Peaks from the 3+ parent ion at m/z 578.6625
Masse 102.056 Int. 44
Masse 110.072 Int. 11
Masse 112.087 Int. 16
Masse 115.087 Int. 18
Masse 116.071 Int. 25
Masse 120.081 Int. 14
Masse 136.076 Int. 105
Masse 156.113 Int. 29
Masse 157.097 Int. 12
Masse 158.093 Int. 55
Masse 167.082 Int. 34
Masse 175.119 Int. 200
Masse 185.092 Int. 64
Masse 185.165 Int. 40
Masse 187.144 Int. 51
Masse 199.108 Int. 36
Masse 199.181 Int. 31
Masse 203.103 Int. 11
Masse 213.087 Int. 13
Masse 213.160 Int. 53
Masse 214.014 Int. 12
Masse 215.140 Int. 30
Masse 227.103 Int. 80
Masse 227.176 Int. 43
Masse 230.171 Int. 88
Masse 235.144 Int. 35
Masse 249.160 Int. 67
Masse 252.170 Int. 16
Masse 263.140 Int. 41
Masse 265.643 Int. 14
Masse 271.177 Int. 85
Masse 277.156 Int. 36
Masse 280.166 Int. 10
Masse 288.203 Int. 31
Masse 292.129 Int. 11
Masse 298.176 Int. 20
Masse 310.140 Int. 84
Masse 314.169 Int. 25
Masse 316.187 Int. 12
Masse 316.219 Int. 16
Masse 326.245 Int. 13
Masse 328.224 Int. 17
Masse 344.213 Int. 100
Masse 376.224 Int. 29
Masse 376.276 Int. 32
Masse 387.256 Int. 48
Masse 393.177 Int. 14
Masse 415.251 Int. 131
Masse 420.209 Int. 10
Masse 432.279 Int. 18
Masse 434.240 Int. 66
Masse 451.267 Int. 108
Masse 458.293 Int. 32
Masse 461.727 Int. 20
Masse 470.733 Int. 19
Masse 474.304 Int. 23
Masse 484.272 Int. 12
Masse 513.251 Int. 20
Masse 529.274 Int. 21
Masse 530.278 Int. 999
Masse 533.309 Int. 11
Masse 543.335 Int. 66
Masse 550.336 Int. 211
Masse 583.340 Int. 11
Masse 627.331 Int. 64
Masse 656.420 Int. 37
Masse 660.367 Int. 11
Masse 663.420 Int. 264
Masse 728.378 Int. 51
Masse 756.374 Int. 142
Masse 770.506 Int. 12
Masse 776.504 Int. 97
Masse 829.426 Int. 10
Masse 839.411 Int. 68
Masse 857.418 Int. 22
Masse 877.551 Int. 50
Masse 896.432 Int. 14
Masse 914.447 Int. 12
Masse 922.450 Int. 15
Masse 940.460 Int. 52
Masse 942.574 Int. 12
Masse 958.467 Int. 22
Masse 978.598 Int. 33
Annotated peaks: b3+ (530.28), y5+ (663.42), y4+ (550.34), y1+ (175.12), b5+ (756.37), b2+ (415.25), y3+ (451.27), imm Y (136.08), b1+ (344.21), y6+ (776.50), cleaved tag (230.17), y2-NH3+ (271.18), internal PE (227.10), b6-H2O+ (839.41), internal YL-CO (249.16), y3-NH3+ (434.24), internal DP-CO (185.09), b4+ (627.33), y1-NH3+ (158.09), internal LV (213.16), b7-H2O+ (940.46), a5+ (728.38), internal TL-CO (187.14), y7+ (877.55), a2+ (387.26), imm E (102.06), internal LL (227.18), internal VY (263.14), internal LV-CO (185.17), internal YL (277.16), internal PE-CO (199.11), internal VY-CO (235.14), y8+ (978.60), y2+ (288.20), internal LL-CO (199.18), internal TL (215.14), internal LVY (376.22), b7+ (958.47), b6+ (857.42), b3-NH3+ (513.25), internal TTL-H2O (298.18), internal TLL (328.22), a1+ (316.22), imm R-NH3 (112.09), internal DP (213.09), internal LLV (326.25), internal TTL (316.19), y11++ (660.37), y4-NH3+ (533.31), internal TT (203.10), a6+ (829.43)
Possible sequences: {"(tmt)-NADPETTLLVYLR": "99%"}
Formula: C75[13C]4H129N18[15N]O24
Theoretical neutral mass: 1732.9562 Da
Error: +5.4 ppm
Matched intensity: 85%
Bonds covered: 12 of 12
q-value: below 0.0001
Source protein: Xanthine dehydrogenase/oxidase (Xdh, Q00519)
Taxon: Mus musculus
Precursor neutral mass: 1732.966 Da

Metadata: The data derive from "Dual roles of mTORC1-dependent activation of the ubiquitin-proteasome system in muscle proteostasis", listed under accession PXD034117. The biological source of the sample is Mus musculus. Sample conditions: material: skeletal muscle. Proteins were cut into peptides with trypsin. Instrument of acquisition: Q Exactive HF.